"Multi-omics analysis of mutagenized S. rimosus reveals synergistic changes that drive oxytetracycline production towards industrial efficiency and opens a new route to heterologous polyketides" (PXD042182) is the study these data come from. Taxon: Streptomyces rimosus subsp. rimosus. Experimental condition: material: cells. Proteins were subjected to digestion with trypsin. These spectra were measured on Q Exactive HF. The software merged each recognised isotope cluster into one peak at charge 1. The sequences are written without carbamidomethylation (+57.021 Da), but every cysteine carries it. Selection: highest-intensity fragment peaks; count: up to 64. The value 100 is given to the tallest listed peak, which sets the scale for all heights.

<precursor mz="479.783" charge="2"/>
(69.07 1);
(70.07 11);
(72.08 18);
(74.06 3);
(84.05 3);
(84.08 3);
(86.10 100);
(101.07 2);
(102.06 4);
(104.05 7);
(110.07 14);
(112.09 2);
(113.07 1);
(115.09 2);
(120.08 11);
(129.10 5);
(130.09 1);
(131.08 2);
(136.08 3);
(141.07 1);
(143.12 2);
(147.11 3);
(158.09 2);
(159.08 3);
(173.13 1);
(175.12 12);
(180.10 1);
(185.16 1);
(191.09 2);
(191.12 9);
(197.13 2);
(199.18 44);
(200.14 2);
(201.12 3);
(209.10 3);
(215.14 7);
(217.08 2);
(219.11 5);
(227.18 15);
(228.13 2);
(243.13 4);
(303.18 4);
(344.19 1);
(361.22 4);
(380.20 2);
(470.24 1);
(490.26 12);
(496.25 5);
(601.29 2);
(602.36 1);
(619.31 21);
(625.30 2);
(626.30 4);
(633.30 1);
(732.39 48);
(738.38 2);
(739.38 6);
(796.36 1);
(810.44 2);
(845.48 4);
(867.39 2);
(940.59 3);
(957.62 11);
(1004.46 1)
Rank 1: LIIEESVR
Match probability: 99%
PTMs: none
Matched intensity: 66%
Bond coverage: 6 of 7
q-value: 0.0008
Organism: Streptomyces rimosus
Measured neutral mass: 957.551 Da
Order taken from the database: S6-V7
Matched peaks:
(69.07 1) unassigned;
(70.07 11) unassigned;
(72.08 18) Imm-V;
(74.06 3) unassigned;
(84.05 3) Imm-E-H2O;
(84.08 3) unassigned;
(86.10 100) Imm-L/I;
(101.07 2) unassigned;
(102.06 4) Imm-E;
(104.05 7) unassigned;
(110.07 14) unassigned;
(112.09 2) Imm-R-NH3;
(113.07 1) unassigned;
(115.09 2) unassigned;
(120.08 11) unassigned;
(129.10 5) unassigned;
(130.09 1) unassigned;
(131.08 2) unassigned;
(136.08 3) unassigned;
(141.07 1) unassigned;
(143.12 2) unassigned;
(147.11 3) unassigned;
(158.09 2) y1-NH3;
(159.08 3) unassigned;
(173.13 1) unassigned;
(175.12 12) y1;
(180.10 1) unassigned;
(185.16 1) unassigned;
(191.09 2) unassigned;
(191.12 9) unassigned;
(197.13 2) unassigned;
(199.18 44) a2;
(200.14 2) unassigned;
(201.12 3) unassigned;
(209.10 3) unassigned;
(215.14 7) internal IE-CO;
(217.08 2) internal ES;
(219.11 5) unassigned;
(227.18 15) b2;
(228.13 2) unassigned;
(243.13 4) internal IE;
(303.18 4) unassigned;
(344.19 1) y3-NH3;
(361.22 4) y3;
(380.20 2) unassigned;
(470.24 1) unassigned;
(490.26 12) y4;
(496.25 5) unassigned;
(601.29 2) y5-H2O;
(602.36 1) unassigned;
(619.31 21) y5;
(625.30 2) unassigned;
(626.30 4) unassigned;
(633.30 1) unassigned;
(732.39 48) y6;
(738.38 2) unassigned;
(739.38 6) unassigned;
(796.36 1) unassigned;
(810.44 2) unassigned;
(845.48 4) y7;
(867.39 2) unassigned;
(940.59 3) unassigned;
(957.62 11) unassigned;
(1004.46 1) unassigned